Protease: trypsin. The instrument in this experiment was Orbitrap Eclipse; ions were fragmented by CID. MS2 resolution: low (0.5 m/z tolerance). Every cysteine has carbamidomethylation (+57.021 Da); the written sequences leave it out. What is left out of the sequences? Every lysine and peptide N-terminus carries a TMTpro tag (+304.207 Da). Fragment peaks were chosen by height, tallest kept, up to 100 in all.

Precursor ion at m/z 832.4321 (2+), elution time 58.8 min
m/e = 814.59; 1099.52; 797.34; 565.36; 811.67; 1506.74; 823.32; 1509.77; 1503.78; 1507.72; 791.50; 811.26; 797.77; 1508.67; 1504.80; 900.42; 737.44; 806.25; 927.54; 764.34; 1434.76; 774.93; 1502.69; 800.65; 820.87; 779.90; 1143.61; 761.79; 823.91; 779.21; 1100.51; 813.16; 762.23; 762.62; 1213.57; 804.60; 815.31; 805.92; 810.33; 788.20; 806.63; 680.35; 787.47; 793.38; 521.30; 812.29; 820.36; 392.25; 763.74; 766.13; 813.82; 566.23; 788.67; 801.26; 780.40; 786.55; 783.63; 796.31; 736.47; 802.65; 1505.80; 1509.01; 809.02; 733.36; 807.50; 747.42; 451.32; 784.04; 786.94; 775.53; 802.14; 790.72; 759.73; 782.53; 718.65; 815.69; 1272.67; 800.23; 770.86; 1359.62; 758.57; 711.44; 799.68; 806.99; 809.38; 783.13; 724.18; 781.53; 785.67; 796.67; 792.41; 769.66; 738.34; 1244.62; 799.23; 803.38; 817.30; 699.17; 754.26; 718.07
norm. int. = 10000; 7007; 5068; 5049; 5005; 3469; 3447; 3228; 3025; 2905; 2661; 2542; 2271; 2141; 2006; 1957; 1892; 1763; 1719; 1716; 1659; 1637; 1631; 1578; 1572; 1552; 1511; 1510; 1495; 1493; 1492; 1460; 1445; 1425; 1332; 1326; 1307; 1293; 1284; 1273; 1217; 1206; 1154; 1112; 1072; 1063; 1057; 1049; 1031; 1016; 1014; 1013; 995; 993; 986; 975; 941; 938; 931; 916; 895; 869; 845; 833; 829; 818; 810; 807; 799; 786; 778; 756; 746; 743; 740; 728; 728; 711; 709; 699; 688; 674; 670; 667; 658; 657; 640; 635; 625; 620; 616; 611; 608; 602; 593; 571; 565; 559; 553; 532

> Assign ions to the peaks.
451.32: y1, 565.36: y2, 680.35: y3, 737.44: y4, 900.42: y5, 1143.61: y7, 1272.67: y8, 392.25: b1, 521.30: b2, 764.34: b4, 927.54: b5, 1099.52: b7, 1213.57: b8, 823.32: prec-H2O²⁺, 566.23: y2 13C, 738.34: y4 13C, 1100.51: b7 13C

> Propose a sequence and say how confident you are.
SEGWYGDNK
Estimated probability: 99%

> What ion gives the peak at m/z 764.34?
For m/z 764.34, the assignment is b4: the first 4 residues (SEGW), charge 1+.

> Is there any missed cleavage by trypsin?
None were missed.